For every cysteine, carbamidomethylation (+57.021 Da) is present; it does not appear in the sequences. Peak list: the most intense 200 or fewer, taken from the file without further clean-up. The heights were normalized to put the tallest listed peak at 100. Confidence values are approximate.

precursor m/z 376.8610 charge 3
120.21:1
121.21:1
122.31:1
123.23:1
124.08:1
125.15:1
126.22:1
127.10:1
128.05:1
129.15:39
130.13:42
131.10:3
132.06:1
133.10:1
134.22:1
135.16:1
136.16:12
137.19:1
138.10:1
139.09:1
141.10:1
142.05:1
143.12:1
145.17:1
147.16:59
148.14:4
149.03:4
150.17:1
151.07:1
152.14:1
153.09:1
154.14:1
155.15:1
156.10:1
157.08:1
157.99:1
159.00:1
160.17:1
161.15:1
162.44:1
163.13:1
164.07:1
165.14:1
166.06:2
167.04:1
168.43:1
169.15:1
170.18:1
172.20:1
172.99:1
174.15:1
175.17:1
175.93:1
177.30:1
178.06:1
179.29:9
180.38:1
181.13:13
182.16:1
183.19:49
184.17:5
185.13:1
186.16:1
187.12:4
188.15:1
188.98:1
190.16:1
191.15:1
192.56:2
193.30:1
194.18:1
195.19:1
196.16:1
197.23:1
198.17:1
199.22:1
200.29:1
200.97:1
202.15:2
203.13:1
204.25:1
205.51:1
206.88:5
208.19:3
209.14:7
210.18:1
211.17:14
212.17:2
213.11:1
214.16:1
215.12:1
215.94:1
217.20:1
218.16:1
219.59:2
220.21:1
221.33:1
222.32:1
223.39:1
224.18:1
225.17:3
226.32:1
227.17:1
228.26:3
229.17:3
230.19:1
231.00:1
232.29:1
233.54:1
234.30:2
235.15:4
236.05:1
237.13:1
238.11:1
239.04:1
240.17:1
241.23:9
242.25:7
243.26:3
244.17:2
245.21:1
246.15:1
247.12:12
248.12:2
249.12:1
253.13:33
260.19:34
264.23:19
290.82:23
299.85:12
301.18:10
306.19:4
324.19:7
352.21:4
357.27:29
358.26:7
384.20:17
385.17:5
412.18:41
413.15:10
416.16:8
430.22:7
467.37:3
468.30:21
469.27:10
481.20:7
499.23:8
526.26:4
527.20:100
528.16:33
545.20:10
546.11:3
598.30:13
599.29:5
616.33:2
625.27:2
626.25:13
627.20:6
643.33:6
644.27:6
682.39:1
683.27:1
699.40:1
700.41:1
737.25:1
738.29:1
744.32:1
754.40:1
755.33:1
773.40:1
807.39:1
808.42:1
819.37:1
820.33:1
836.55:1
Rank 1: EYHDVQPLK 99%
Elemental formula: C51H77N13O16; Explained intensity: 50%; Bond coverage: 5 of 8; Neutral mass: 1127.561 Da; Residues whose order the peaks leave open: E1-H3, V5-Q6
Annotated peaks: [(147.16, "y1"), (260.19, "y2"), (357.27, "y3"), (179.29, "y3^2+"), (430.22, "b3"), (545.20, "b4"), (129.15, "y1-H2O"), (468.30, "y4-NH3"), (412.18, "b3-H2O"), (527.20, "b4-H2O"), (264.23, "b4-H2O^2+"), (626.25, "b5-H2O"), (136.16, "imm. Y"), (358.26, "y3 13C"), (413.15, "b3-H2O 13C"), (528.16, "b4-H2O 13C"), (546.11, "b4 13C"), (627.20, "b5-H2O 13C")]

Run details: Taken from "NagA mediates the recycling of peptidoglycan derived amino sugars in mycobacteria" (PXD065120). Material from Mycolicibacterium smegmatis was analysed. Conditions of this sample: material: whole cells; medium: Middlebrook 7H9; time: mid-exponential phase (OD600 0.8); genotype: nagA deletion mutant. Peptides were produced with trypsin as the protease. Run on Orbitrap Fusion. Fragment m/z values are accurate only to about 0.5.